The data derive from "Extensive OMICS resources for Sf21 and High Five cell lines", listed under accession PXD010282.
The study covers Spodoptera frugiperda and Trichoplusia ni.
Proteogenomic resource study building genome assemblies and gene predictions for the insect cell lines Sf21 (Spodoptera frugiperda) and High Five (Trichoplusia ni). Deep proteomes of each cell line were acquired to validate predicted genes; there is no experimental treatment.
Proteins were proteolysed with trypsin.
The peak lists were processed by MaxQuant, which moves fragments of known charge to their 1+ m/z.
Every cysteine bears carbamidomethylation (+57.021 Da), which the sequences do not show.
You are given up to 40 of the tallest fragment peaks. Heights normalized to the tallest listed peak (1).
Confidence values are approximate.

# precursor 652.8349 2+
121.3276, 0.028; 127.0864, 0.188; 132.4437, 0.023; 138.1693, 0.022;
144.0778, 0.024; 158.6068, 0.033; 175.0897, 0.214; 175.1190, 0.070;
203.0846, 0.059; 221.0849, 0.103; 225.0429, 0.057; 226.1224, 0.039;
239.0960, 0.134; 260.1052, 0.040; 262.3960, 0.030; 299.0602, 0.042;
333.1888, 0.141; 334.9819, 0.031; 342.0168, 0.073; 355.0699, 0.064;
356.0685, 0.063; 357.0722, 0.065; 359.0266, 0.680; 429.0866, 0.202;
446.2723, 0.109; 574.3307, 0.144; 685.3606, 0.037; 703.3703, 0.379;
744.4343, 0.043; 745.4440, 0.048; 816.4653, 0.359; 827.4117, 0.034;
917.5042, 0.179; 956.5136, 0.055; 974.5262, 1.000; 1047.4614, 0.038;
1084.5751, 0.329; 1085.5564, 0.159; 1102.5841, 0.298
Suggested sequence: AMQGTIEQLSAR - almost certain, 99%
Calculated monoisotopic mass: 1303.6554 Da
Mass error: -0.1 ppm
Explained intensity: 57%
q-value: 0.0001
Identified fragments: a2 at 175.0897 | y1 at 175.1190 | b2 at 203.0846 | internal-MQ at 260.1052 | y3 at 333.1888 | y4 at 446.2723 | y5 at 574.3307 | y6-H2O at 685.3606 | y6 at 703.3703 | y8 at 917.5042 | y9-H2O at 956.5136 | y9 at 974.5262 | y10-H2O at 1084.5751 | y10-NH3 at 1085.5564 | y10 at 1102.5841